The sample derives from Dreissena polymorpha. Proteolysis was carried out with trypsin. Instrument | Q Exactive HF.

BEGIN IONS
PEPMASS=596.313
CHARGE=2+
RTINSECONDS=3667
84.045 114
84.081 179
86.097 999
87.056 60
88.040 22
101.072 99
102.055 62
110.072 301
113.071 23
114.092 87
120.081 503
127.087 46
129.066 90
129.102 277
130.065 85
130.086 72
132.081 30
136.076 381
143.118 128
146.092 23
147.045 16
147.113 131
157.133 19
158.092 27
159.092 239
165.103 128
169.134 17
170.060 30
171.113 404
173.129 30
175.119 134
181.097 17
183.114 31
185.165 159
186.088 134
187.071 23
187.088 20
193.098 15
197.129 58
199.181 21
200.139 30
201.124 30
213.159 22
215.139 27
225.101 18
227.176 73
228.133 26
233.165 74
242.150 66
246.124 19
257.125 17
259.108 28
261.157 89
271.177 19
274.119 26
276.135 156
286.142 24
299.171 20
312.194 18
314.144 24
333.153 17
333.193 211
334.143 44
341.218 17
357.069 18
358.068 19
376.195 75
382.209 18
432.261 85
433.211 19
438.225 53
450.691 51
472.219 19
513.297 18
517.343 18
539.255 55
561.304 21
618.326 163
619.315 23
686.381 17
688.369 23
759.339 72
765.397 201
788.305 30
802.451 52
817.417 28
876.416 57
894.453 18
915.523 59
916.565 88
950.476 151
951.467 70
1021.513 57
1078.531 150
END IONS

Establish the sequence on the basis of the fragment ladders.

The precursor has m/z 596.313 and charge 2+, which gives a neutral mass of 1190.611 Da.

y ladder, starting at 19.018 for water plus a proton, read from the C-terminus:
y1 147.113: +128.095 = K
y2 333.193: +186.080 = W
y3 432.261: +99.068 = V
y4 561.304: +129.043 = E
y5 618.326: +57.022 = G
y6 765.397: +147.071 = F
y8 950.476: +185.079 = a gap, perhaps A + N, or G + Q
y9 1021.513: +71.037 = A
y10 1078.531: +57.018 = G
Whole peptide (MH+) minus the last y ion: 113.09 = L/I

b series read N-terminus first; origin at a proton (1.007):
b2 171.113: +170.106 = a gap, perhaps A + V, or G + L/I
b3 242.150: +71.037 = A
b4 299.171: +57.021 = G

Between the cleavages of b 299.171 and y 765.397, by the precursor mass: 128.06 = Q

Peptide match LGAGQFGEVWK; calc. mass 1190.608 Da. Caveat: nothing in these steps tells L from I.

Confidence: near certain
Peak annotations: L/I immonium 86.097; F immonium 120.081; b2+ 171.113; y1-H2O+ 129.102; W immonium 159.092; y2+ 333.193; y6+ 765.397; K-NH3 immonium 84.081; y5+ 618.326; QF internal 276.135; y8+ 950.476; y10+ 1078.531; GQ internal 186.088; y1+ 147.113; a2+ 143.118; E-H2O immonium 84.045; Q immonium 101.072; GA internal 129.066; y3+ 432.261; y1-NH3+ 130.086; b3+ 242.150; E immonium 102.055; y9+ 1021.513; y7-H2O++ 438.225; GQ-CO internal 158.092; GAGQ internal 314.144; GEV internal 286.142; GE internal 187.071; y4+ 561.304; b4+ 299.171; a4+ 271.177; GEVW internal 472.219; FGEV internal 433.211; AGQ internal 257.125